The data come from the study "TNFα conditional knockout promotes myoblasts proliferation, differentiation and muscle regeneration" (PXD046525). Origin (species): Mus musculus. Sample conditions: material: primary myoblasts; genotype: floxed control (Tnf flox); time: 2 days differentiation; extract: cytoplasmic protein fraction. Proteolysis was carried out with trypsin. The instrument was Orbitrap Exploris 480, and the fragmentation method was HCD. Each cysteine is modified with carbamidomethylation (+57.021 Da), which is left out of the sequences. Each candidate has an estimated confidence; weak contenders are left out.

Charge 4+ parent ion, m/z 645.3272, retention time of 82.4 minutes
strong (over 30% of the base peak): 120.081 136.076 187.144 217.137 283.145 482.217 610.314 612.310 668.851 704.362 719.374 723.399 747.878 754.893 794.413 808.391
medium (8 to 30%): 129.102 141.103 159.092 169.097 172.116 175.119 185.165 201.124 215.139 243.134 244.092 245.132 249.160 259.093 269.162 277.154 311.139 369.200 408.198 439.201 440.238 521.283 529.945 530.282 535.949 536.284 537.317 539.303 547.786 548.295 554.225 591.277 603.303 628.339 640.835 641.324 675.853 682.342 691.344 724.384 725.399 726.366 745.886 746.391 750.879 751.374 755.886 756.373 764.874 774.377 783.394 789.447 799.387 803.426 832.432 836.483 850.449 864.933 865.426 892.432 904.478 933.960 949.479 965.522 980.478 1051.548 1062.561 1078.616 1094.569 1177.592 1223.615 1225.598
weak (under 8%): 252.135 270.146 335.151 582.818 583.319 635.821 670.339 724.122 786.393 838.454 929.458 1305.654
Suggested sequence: MIYLVTEYASGGEIFDHLVAHGR (confident, 99%)
PTMs: none
Theoretical neutral mass: 2577.2686 Da
Explained intensity: 29%
Backbone bonds with an ion: 17 of 22
From protein: Serine/threonine-protein kinase SIK3 (Sik3, Q6P4S6)
Order taken from the database: M1-I2, V5-T6, G12-E13, H17-L18, H21-G22
Matched peaks: immonium F 120.081 | immonium Y 136.076 | y14++ 747.878 | a2 217.137 | y13++ 704.362 | y15++ 783.394 | y16++ 864.933 | y1 175.119 | b2 245.132 | y4 440.238 | y5 539.303 | y12++ 675.853 | b3 408.198 | y8 904.478 | y7 789.447 | y9 1051.548 | b4 521.283 | internal GGE 244.092 | b7-H2O 832.432 | b7 850.449 | y3 369.200 | y10++ isotope 583.319 | y17++ 929.458 | y10++ 582.818